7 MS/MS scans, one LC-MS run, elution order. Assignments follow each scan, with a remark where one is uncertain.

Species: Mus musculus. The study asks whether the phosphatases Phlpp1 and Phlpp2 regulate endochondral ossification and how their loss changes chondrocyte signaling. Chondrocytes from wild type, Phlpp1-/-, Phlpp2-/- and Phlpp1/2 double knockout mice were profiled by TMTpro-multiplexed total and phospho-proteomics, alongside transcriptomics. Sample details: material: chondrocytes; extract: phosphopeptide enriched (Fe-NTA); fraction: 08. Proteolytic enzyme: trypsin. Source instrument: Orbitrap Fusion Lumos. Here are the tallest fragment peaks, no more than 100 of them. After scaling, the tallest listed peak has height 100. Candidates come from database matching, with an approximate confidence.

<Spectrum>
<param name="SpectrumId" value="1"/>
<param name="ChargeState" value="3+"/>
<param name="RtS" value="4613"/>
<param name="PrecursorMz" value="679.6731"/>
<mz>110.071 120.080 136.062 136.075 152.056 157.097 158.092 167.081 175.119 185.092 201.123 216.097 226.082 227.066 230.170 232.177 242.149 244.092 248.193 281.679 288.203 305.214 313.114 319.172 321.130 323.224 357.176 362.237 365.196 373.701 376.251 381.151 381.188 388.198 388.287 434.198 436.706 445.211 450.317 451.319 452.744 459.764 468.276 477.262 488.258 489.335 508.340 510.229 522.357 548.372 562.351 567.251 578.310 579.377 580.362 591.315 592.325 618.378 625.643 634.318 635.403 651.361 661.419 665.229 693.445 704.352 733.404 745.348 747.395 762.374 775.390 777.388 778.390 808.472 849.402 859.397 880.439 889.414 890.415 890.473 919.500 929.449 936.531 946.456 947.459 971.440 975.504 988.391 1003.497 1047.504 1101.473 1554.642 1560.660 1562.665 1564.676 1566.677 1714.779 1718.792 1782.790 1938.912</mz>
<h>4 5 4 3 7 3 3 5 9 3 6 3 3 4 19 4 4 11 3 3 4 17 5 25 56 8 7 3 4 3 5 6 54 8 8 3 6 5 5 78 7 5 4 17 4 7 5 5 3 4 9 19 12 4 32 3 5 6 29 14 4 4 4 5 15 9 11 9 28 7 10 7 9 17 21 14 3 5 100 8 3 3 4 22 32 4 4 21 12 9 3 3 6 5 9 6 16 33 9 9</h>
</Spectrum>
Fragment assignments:
m/z 451.319: y1
m/z 580.362: y2
m/z 693.445: y3
m/z 808.472: y4
m/z 936.531: y5
m/z 362.237: b1
m/z 477.262: b2
m/z 578.310: b3
m/z 988.391: b7
m/z 1101.473: b8
m/z 562.351: y2-H2O
m/z 281.679: y2-H2O++
m/z 919.500: y5-NH3
m/z 459.764: y5-H2O++
m/z 704.352: b5-H3PO4
m/z 775.390: b6-H3PO4
m/z 890.415: b7-H3PO4
m/z 1003.497: b8-H3PO4
m/z 357.176: int DIQ
m/z 305.214: cleaved tag
First choice: (+304.21)-GDTGS(+79.97)ADIQDLEK(+304.21), very high
Precursor mass error: +0.7 ppm | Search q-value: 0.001

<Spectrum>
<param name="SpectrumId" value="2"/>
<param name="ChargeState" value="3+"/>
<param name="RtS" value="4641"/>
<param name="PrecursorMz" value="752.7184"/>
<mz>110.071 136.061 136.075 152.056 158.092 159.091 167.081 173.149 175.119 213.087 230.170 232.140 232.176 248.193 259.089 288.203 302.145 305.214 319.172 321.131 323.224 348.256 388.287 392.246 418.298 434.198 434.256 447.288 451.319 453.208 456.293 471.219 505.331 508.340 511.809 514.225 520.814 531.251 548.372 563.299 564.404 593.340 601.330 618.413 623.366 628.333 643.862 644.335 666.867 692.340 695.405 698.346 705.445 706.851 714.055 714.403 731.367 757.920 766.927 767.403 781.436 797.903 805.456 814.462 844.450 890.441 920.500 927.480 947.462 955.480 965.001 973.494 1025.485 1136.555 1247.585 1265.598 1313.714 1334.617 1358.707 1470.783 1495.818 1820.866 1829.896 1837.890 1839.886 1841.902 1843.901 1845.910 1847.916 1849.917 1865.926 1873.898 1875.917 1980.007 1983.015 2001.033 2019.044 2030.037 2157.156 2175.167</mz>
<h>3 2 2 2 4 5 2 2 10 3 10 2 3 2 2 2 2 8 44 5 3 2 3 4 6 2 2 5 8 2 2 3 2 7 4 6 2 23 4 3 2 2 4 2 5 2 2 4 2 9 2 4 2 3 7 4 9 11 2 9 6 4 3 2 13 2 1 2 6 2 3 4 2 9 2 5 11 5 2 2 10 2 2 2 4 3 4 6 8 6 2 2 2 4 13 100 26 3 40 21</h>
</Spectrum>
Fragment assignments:
m/z 175.119: y1
m/z 232.140: y2
m/z 319.172: y3
m/z 434.198: y4
m/z 531.251: y5
m/z 644.335: y6
m/z 731.367: y7
m/z 844.450: y8
m/z 973.494: y9
m/z 1136.555: y10
m/z 1265.598: y11
m/z 392.246: b1
m/z 706.851: b6++
m/z 158.092: y1-NH3
m/z 302.145: y3-NH3
m/z 514.225: y5-NH3
m/z 955.480: y9-H2O
m/z 1247.585: y11-H2O
m/z 1334.617: y12-H3PO4
m/z 447.288: b3-H3PO4++
m/z 511.809: b4-H3PO4++
m/z 593.340: b5-H3PO4++
m/z 714.403: b7-H3PO4++
m/z 757.920: b8-H3PO4++
m/z 797.903: b8-H2O++
m/z 814.462: b9-H3PO4++
m/z 920.500: b11-H3PO4++
m/z 136.075: imm. Y
m/z 305.214: cleaved tag
First choice: (+304.21)-SK(+304.21)S(+79.97)EYELSIPDSGR, very high
Precursor mass error: +0.1 ppm | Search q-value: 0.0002

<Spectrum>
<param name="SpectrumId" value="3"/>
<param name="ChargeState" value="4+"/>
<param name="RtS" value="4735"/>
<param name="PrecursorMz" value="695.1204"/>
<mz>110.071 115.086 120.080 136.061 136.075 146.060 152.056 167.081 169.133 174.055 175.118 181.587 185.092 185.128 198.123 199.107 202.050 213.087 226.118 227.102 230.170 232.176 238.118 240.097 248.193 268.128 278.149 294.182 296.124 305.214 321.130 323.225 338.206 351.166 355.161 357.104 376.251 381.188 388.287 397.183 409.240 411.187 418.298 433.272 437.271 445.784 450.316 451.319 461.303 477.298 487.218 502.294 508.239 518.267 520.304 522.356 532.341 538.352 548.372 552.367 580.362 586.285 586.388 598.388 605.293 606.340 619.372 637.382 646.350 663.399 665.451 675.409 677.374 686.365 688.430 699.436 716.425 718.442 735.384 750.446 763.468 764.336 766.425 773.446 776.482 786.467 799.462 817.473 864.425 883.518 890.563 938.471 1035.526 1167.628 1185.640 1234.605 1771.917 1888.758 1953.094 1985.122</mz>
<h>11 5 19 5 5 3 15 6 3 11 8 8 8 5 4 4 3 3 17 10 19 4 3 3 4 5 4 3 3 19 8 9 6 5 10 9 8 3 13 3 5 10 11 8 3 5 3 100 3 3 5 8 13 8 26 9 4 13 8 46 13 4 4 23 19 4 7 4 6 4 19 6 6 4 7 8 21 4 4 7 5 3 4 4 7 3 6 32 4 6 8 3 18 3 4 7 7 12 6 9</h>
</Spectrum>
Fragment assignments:
m/z 451.319: y1
m/z 552.367: y2
m/z 665.451: y3
m/z 890.563: y5
m/z 445.784: y5++
m/z 433.272: b2
m/z 520.304: b3
m/z 716.425: b5
m/z 817.473: b6
m/z 776.482: y4-NH3
m/z 437.271: y5-NH3++
m/z 502.294: b3-H2O
m/z 799.462: b6-H2O
m/z 1185.640: b10-H3PO4
m/z 688.430: a5
m/z 411.187: int PPTD
m/z 508.239: int PPPTD
m/z 605.293: int PPPPTD
m/z 305.214: cleaved tag
First choice: (+304.21)-GASPVTPSTT(+79.97)PPPPTDPQLTK(+304.21), low; else (+304.21)-GASPVTPS(+79.97)TTPPPPTDPQLTK(+304.21), very low; else (+304.21)-GASPVTPST(+79.97)TPPPPTDPQLTK(+304.21), very low; else (+304.21)-GASPVTPSTTPPPPT(+79.97)DPQLTK(+304.21), very low
The peaks do not settle the modification site.

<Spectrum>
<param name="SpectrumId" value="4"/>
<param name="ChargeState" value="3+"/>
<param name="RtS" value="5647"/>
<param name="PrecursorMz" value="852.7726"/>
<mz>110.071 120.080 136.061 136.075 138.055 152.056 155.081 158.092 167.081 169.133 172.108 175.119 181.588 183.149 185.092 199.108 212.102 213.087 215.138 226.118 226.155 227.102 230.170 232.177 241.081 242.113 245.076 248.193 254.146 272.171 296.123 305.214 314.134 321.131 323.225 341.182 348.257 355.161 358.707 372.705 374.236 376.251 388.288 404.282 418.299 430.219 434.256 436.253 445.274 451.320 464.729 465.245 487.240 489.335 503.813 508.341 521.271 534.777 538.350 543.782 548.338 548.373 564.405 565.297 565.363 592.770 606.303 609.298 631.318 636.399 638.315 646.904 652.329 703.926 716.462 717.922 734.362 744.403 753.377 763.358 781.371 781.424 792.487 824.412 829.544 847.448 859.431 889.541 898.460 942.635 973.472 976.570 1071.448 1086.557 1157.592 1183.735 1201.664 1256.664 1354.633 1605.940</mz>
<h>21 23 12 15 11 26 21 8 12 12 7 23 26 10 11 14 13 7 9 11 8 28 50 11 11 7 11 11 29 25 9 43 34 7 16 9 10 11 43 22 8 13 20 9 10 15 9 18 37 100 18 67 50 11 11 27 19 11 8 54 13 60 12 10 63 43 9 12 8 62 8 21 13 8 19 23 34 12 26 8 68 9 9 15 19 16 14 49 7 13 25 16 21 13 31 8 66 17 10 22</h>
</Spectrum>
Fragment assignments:
m/z 451.320: y1
m/z 508.341: y2
m/z 565.363: y3
m/z 636.399: y4
m/z 792.487: y6
m/z 889.541: y7
m/z 445.274: y7++
m/z 976.570: y8
m/z 465.245: b1
m/z 1071.448: b6
m/z 1354.633: b9
m/z 548.338: y3-NH3
m/z 631.318: b3-H3PO4
m/z 744.403: b4-H3PO4
m/z 859.431: b5-H3PO4
m/z 973.472: b6-H3PO4
m/z 1086.557: b7-H3PO4
m/z 1157.592: b8-H3PO4
m/z 1256.664: b9-H3PO4
m/z 242.113: int SPG
m/z 296.123: int PES-H2O
m/z 314.134: int PES
m/z 341.182: int SPGV
m/z 305.214: cleaved tag
First choice: (+304.21)-C(+57.02)PS(+79.97)LDNLAVPESPGVAGGK(+304.21), very high
Precursor mass error: +0.3 ppm | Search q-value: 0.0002

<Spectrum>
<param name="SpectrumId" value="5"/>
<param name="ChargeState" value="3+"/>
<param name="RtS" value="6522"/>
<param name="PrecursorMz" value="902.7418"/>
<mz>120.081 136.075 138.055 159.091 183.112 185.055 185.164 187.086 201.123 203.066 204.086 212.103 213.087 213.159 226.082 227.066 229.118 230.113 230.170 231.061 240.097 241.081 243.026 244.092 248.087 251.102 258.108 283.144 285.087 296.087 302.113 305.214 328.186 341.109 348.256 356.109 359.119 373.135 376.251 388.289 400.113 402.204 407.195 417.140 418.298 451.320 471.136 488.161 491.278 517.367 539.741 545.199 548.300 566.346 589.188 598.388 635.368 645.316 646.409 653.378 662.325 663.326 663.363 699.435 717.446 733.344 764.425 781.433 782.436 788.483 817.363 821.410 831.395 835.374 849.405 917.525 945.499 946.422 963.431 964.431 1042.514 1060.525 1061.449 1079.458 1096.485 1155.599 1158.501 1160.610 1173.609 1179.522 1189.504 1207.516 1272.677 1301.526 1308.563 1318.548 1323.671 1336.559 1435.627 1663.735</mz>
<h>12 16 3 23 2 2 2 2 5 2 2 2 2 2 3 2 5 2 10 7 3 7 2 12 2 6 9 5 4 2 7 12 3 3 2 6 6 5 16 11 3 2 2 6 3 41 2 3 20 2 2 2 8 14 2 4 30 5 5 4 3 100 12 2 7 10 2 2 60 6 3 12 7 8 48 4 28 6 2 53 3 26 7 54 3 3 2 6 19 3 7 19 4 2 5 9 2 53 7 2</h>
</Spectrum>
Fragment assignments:
m/z 451.320: y1
m/z 566.346: y2
m/z 733.344: y3
m/z 1158.501: y6
m/z 376.251: b1
m/z 491.278: b2
m/z 548.300: b3
m/z 663.326: b4
m/z 849.405: b5
m/z 964.431: b6
m/z 1079.458: b7
m/z 1207.516: b8
m/z 1336.559: b9
m/z 1435.627: b10
m/z 1663.735: b12
m/z 635.368: y3-H3PO4
m/z 782.436: y4-H3PO4
m/z 945.499: y5-H3PO4
m/z 1060.525: y6-H3PO4
m/z 1173.609: y7-H3PO4
m/z 1272.677: y8-H3PO4
m/z 645.316: b4-H2O
m/z 831.395: b5-H2O
m/z 946.422: b6-H2O
m/z 1061.449: b7-H2O
m/z 1189.504: b8-H2O
m/z 1318.548: b9-H2O
m/z 348.256: a1
m/z 821.410: a5
m/z 1179.522: a8
m/z 1308.563: a9
m/z 185.164: int VL-CO
m/z 201.123: int EV-CO
m/z 203.066: int DD-CO
m/z 213.159: int VL
m/z 229.118: int EV
m/z 230.113: int QE-CO
m/z 231.061: int DD
m/z 240.097: int QE-H2O
m/z 244.092: int DQ
m/z 258.108: int QE
m/z 302.113: int DW
m/z 328.186: int VLD
m/z 359.119: int DDQ
m/z 373.135: int DQE
m/z 417.140: int DWD
m/z 488.161: int DDQE
m/z 545.199: int WDDQ
m/z 120.081: imm. F
m/z 136.075: imm. Y
m/z 159.091: imm. W
m/z 305.214: cleaved tag
First choice: (+304.21)-ADGDWDDQEVLDYFS(+79.97)DK(+304.21), very high
Precursor mass error: +0.2 ppm | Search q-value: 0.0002

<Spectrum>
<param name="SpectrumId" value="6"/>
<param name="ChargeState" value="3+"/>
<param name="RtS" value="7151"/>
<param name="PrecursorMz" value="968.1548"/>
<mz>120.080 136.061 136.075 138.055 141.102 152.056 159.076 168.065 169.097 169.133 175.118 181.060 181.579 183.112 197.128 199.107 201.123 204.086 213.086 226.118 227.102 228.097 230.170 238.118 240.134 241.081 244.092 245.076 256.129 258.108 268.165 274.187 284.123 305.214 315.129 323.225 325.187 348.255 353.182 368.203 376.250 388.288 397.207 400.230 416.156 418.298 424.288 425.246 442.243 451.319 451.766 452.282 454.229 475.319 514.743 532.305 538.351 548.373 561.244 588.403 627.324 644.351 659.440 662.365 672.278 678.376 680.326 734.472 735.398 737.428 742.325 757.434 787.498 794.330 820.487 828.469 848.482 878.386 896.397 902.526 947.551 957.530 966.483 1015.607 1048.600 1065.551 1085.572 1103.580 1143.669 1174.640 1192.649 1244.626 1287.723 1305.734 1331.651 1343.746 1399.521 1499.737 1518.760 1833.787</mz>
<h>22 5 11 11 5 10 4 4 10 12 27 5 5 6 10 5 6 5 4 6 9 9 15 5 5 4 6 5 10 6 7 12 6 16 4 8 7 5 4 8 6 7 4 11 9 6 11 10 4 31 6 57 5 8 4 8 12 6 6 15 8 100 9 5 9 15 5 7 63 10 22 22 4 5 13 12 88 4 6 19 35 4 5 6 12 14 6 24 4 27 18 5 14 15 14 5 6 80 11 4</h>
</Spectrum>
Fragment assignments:
m/z 175.118: y1
m/z 274.187: y2
m/z 742.325: y6
m/z 452.282: b1
m/z 678.376: b3
m/z 735.398: b4
m/z 848.482: b5
m/z 947.551: b6
m/z 1048.600: b7
m/z 1192.649: b9
m/z 1305.734: b10
m/z 400.230: y4-H3PO4
m/z 644.351: y6-H3PO4
m/z 757.434: y7-H3PO4
m/z 828.469: y8-H3PO4
m/z 1244.626: y11-H3PO4
m/z 1331.651: y12-H3PO4
m/z 1499.737: y14-H3PO4
m/z 1174.640: b9-H2O
m/z 1287.723: b10-H2O
m/z 424.288: a1
m/z 820.487: a5
m/z 141.102: int PA-CO
m/z 159.076: int TG
m/z 169.097: int PA
m/z 183.112: int VT-H2O
m/z 199.107: int PE-CO
m/z 201.123: int VT
m/z 227.102: int PE
m/z 238.118: int PAS-H2O
m/z 256.129: int PAS
m/z 284.123: int PEG
m/z 397.207: int PEGL
m/z 416.156: int PASC(+57.02)
m/z 672.278: int PASC(+57.02)QQ
m/z 120.080: imm. F
m/z 305.214: cleaved tag
First choice: (+304.21)-FPEGLVTGSLPASC(+57.02)QQALPFGS(+79.97)VR, very high
Precursor mass error: +0.2 ppm | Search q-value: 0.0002

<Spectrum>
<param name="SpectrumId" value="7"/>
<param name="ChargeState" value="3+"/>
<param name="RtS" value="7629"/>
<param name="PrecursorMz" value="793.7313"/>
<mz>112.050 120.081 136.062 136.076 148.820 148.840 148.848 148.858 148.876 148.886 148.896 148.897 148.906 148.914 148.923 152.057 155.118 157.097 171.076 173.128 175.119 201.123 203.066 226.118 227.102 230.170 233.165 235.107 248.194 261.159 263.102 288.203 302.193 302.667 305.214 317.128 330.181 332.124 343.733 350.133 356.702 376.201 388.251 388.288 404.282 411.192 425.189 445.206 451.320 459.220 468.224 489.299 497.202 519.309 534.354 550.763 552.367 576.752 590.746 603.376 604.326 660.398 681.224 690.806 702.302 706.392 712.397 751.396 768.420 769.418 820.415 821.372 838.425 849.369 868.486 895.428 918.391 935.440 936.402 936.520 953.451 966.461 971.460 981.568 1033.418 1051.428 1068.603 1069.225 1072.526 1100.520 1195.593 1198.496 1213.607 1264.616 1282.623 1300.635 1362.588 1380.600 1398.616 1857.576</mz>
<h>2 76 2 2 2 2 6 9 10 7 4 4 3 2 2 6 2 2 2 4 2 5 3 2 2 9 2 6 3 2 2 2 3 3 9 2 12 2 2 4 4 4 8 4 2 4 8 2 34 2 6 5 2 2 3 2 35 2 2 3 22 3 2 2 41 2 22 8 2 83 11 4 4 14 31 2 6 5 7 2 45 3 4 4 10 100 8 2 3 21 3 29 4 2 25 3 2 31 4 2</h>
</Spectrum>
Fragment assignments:
m/z 451.320: y1
m/z 552.367: y2
m/z 712.397: y3
m/z 356.702: y3++
m/z 769.418: y4
m/z 868.486: y5
m/z 981.568: y6
m/z 1068.603: y7
m/z 702.302: b3
m/z 849.369: b4
m/z 936.402: b5
m/z 1051.428: b6
m/z 1198.496: b7
m/z 1398.616: b9
m/z 534.354: y2-H2O
m/z 489.299: b2-H3PO4
m/z 604.326: b3-H3PO4
m/z 751.396: b4-H3PO4
m/z 838.425: b5-H3PO4
m/z 918.391: b5-H2O
m/z 953.451: b6-H3PO4
m/z 1033.418: b6-H2O
m/z 1100.520: b7-H3PO4
m/z 1213.607: b8-H3PO4
m/z 1300.635: b9-H3PO4
m/z 1380.600: b9-H2O
m/z 821.372: a4
m/z 157.097: int VG
m/z 173.128: int LS-CO
m/z 201.123: int LS
m/z 203.066: int SD
m/z 233.165: int FL-CO
m/z 235.107: int FS
m/z 261.159: int FL
m/z 263.102: int DF
m/z 317.128: int VGC(+57.02)
m/z 332.124: int DFS-H2O
m/z 350.133: int DFS
m/z 497.202: int FSDF
m/z 120.081: imm. F
m/z 305.214: cleaved tag
First choice: (+304.21)-T(+79.97)TDFSDFLSIVGC(+57.02)TK(+304.21), moderate; else (+304.21)-TT(+79.97)DFSDFLSIVGC(+57.02)TK(+304.21), very low
The peaks do not settle the modification site.